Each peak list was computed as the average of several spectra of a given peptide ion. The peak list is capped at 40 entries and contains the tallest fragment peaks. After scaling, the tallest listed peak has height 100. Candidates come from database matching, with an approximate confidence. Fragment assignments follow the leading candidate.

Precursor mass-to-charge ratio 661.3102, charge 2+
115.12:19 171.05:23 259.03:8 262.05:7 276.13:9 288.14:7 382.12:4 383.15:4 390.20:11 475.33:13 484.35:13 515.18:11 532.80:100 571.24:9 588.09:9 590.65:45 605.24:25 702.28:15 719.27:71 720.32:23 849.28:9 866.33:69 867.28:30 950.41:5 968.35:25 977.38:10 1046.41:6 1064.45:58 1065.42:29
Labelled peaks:
| m/z | ion |
|---|---|
| 115.12 | a2 |
| 259.03 | y2-NH3 |
| 276.13 | y2 |
| 390.20 | y3 |
| 475.33 | y8-H2O 2+ |
| 484.35 | y8 2+ |
| 532.80 | y9 2+ |
| 590.65 | y10 2+ |
| 605.24 | y5 |
| 702.28 | y6-NH3 |
| 719.27 | y6 |
| 720.32 | y6 M+1 |
| 849.28 | y7-NH3 |
| 866.33 | y7 |
| 867.28 | y7 M+1 |
| 950.41 | y8-NH3 |
| 1064.45 | y9 |
| 1065.42 | y9 M+1 |
Call: AADPTFNNTNTR (99%)
PTMs: none
Formula: C54H84N18O21
Residues the ladder does not order: N8-T9, T11-R12

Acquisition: Sample: Zea mays. Precursor fragmentation: HCD. MS2 resolution: low (0.5 m/z tolerance).